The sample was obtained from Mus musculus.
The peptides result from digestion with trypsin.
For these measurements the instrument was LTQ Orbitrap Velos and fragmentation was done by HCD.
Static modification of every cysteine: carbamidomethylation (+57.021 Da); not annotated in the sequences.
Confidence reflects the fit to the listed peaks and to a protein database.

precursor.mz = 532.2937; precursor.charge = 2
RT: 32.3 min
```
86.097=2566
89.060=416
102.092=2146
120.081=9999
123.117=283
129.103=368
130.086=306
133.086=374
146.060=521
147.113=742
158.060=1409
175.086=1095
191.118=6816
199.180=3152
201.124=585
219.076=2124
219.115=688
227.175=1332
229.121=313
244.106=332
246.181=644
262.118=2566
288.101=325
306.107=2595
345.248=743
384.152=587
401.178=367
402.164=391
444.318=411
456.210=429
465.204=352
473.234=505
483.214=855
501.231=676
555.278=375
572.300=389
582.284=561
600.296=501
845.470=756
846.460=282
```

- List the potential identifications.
    AFGGGTEVVVK [0.99]

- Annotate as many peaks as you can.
  immonium F 120.081 | y1-H2O 129.103 | y1-NH3 130.086 | y1 147.113 | a2 191.118 | int. EV-CO 201.124 | b2 219.115 | int. EV 229.121 | y2 246.181 | int. FGG 262.118 | y3 345.248 | y4 444.318 | y9 845.470

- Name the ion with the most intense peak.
  m/z 120.081 is labelled immonium F, which refers to the immonium ion of phenylalanine.

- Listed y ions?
  y1, y2, y3, y4 and y9.

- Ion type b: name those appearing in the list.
  b2.

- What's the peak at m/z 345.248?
  m/z 345.248 corresponds to y3, i.e. the last 3 residues (VVK), charge 1+.